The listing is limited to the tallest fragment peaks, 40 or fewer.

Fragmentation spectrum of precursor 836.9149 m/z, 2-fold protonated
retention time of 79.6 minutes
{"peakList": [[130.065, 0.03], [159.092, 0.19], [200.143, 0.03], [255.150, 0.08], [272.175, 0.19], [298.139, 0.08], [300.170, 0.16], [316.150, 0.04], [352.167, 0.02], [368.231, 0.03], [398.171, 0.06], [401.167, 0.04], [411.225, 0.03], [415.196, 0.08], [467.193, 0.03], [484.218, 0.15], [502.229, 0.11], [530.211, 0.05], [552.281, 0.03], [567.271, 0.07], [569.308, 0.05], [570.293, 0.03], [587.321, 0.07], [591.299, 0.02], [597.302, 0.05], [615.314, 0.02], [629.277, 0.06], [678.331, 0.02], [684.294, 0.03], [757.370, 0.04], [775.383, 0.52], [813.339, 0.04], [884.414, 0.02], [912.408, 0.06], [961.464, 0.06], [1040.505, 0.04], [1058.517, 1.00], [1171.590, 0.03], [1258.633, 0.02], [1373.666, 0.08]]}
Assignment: WLDSIPWPSTDEVK
Estimated confidence: 99%
PTMs: none
Elemental formula: C78H113N17O24
Matched intensity: 84%
Bond coverage: 8 of 13
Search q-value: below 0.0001
Source protein: 2',3'-cyclic-nucleotide 3'-phosphodiesterase (SMACR_03260, A0A8S9A1P6)
Location: 70-83
Species: Sordaria macrospora
Precursor neutral mass: 1671.815 Da
Assigned peaks: immonium W at 159.092, a2 at 272.175, int. LDS-H2O at 298.139, b2 at 300.170, int. LDS at 316.150, int. PSTD at 401.167, b3 at 415.196, b4-H2O at 484.218, b4 at 502.229, int. PSTDE at 530.211, a5 at 587.321, y5 at 591.299, b5-H2O at 597.302, b5 at 615.314, int. PSTDEV at 629.277, y6 at 678.331, int. PWPSTD at 684.294, y7-H2O at 757.370, y7 at 775.383, y8 at 961.464, y9-H2O at 1040.505, y9 at 1058.517, y10 at 1171.590, y11 at 1258.633, y12 at 1373.666

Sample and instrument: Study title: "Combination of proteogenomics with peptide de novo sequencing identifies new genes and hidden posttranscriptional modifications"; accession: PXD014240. In terms of species, the sample is from Sordaria macrospora. Experimental condition: strain: R19027 (wild type); genotype: wild type; genome: PRJNA391581; material: mycelium; time: 7 days; medium: BMM liquid medium; method: trypsin digestion, pH 8. Enzyme used for proteolysis: trypsin.